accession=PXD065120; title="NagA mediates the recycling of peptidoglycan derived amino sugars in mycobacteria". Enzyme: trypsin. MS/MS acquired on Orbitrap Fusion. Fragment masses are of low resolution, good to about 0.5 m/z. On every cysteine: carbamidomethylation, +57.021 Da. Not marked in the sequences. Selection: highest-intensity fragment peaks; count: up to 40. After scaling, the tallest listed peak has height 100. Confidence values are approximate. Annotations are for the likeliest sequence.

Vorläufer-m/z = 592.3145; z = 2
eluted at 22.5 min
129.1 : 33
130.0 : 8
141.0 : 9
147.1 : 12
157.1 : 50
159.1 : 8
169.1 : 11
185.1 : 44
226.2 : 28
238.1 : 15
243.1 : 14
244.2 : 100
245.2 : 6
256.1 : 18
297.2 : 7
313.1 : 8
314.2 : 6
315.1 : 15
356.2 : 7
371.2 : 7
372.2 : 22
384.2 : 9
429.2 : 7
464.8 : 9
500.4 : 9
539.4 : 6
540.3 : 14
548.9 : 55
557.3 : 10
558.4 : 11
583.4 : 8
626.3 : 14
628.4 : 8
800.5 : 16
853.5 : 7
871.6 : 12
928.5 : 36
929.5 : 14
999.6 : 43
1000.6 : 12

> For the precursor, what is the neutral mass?
The calculation (m/z − 1.00728) × 2 returns 1182.614 Da.

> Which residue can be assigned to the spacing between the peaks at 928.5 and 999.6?
A residue mass of 71.0, that of alanine (A), matches the observed gap of 71.1.

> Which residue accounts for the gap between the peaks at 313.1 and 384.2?
The spacing of 71.1 matches alanine (A), whose residue mass is 71.0.

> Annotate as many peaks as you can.
147.1 [y1 +K], 244.2 [y2 +P], 372.2 [y3 +K], 558.4 [y4 +W], 800.5 [y6 +NQ], 871.6 [y7 +A], 928.5 [y8 +G], 464.8 [y8^2], 999.6 [y9 +A], 500.4 [y9^2], 548.9 [y10^2 +P], 185.1 [b2 +SP], 256.1 [b3 +A], 313.1 [b4 +G], 384.2 [b5 +A], 626.3 [b7 +NQ], 129.1 [y1-18], 226.2 [y2-18], 853.5 [y7-18], 238.1 [b3-18], 157.1 [a2], 356.2 [a5], 583.4 [prec-18^2], 159.1 [W immonium], 929.5 [y8 M+1], 1000.6 [y9 M+1]

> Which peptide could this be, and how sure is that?
SPAGANQWKPK
Probability: 99%
Other contenders: none close

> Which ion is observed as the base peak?
mz=244.2; ion=y2; description=the last 2 residues (PK), charge 1+

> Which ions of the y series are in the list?
y1, y2, y3, y4, y6, y7, y8, y9 and y10.

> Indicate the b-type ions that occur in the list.
b2, b3, b4, b5 and b7.